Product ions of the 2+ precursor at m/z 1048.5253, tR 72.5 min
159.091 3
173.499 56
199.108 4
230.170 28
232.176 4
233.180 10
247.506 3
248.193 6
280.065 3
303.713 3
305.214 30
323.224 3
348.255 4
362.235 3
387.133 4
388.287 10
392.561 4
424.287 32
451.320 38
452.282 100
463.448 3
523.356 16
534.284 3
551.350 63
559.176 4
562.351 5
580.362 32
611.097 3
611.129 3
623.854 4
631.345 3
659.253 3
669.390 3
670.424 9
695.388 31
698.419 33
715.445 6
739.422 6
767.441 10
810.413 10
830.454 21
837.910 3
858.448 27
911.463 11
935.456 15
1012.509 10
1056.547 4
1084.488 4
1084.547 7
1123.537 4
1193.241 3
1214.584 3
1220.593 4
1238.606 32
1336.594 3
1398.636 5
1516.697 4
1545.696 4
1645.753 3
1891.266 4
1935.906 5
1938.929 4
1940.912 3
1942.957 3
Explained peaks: intact tag = 305.214 | C(cam)PE internal = 387.133 | a(1) = 424.287 | y(1) = 451.320 | b(1) = 452.282 | a(2) = 523.356 | b(2) = 551.350 | y(2)-H2O = 562.351 | y(2) = 580.362 | PETTDD internal = 659.253 | a(3) = 670.424 | y(3) = 695.388 | b(3) = 698.419 | y(4) = 810.413 | a(4) = 830.454 | b(4) = 858.448 | y(5) = 911.463 | y(6) = 1012.509 | a(6) = 1056.547 | b(6) = 1084.547 | y(7)-H2O = 1123.537 | y(8)-H2O = 1220.593 | y(8) = 1238.606 | y(9) = 1398.636 | b(10) = 1516.697 | y(10) = 1545.696
Match: (tmtpro)-FVFC(cam)PETTDDEK(tmtpro)
Probability: 99%
Monoisotopic mass: 2095.0429 Da
Mass error: -3.3 ppm
Intensity explained: 68%
Protein's organism: Rattus norvegicus

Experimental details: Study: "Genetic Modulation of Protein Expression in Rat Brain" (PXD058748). Material from Rattus norvegicus was analysed. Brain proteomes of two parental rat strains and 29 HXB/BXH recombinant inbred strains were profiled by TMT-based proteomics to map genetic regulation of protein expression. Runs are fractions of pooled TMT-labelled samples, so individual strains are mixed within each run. Recorded for this sample: material: whole brain. Digestion enzyme: trypsin. Peptides were fragmented with HCD and the spectra were recorded on Orbitrap Fusion.